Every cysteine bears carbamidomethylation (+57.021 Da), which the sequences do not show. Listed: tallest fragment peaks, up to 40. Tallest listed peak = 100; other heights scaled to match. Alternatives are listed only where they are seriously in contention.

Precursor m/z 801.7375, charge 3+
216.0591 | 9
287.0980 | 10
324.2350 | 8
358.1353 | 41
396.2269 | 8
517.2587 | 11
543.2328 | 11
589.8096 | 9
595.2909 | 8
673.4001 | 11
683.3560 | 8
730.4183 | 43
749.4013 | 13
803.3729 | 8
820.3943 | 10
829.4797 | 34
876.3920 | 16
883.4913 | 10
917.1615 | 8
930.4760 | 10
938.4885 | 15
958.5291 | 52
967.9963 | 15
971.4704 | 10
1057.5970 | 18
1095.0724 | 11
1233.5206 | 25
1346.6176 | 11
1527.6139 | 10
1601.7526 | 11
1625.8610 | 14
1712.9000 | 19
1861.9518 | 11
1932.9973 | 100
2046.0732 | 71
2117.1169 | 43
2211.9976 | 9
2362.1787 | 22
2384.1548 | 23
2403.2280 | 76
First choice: (carb)-DGAALGYSHGFNIVEVGEQIRK
Assignment confidence: moderate, 75%
Annotation:
673.4001,y5+
730.4183,y6+
829.4797,y7+
958.5291,y8+
1057.5970,y9+
1625.8610,y14+
1712.9000,y15+
938.4885,y16++
1932.9973,y17+
2046.0732,y18+
2117.1169,y19+
216.0591,b2+
287.0980,b3+
358.1353,b4+
1233.5206,b12+
1346.6176,b13+

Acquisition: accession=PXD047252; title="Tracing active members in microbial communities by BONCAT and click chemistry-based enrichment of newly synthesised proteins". Species listed for the study: Saccharomyces cerevisiae and Escherichia coli str. K-12 substr. W3110. Sample details: extract: newly synthesised protein eluate (amino acid-blocked streptavidin beads). Proteolysis: trypsin. Which instrument? Bruker Daltonics timsTOF series.